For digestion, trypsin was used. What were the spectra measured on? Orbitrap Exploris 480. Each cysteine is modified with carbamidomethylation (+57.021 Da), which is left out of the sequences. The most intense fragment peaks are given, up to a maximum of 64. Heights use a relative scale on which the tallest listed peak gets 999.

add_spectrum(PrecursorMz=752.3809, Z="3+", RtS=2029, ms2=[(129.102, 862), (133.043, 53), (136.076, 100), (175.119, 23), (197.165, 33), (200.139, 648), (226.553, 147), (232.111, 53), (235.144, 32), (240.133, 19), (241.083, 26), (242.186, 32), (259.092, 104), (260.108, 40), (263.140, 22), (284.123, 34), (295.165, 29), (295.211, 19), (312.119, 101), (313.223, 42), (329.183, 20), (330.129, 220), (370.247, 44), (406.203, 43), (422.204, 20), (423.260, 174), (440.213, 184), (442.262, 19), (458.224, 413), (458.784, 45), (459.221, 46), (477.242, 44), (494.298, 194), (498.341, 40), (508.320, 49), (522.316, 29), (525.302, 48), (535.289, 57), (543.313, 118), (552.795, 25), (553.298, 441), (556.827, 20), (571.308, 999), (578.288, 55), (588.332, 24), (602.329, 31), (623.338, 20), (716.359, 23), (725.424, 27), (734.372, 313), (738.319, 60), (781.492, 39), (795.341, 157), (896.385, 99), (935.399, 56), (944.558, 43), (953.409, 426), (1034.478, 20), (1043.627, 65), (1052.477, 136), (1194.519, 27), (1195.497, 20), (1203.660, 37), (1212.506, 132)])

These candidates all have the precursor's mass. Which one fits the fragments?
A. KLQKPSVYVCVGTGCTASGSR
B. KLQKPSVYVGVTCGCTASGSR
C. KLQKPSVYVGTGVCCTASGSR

A, which is KLQKPSVYVCVGTGCTASGSR. The matched b and y ions number 19 for A, 14 for B and 13 for C.

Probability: 99%
Fragment ions: imm(C(cam)) (133.043); imm(Y) (136.076); y1 (175.119); b2 (242.186); b3 (370.247); y4 (406.203); y5 (477.242); b4 (498.341); b9^2+ (522.316); y6 (578.288); b10^2+ (602.329); y7 (738.319); b7 (781.492); y8 (795.341); y9 (896.385); y10-H2O (935.399); b8 (944.558); y10 (953.409); y11-H2O (1034.478); b9 (1043.627); y11 (1052.477); y12-NH3 (1195.497); b10 (1203.660); y12 (1212.506)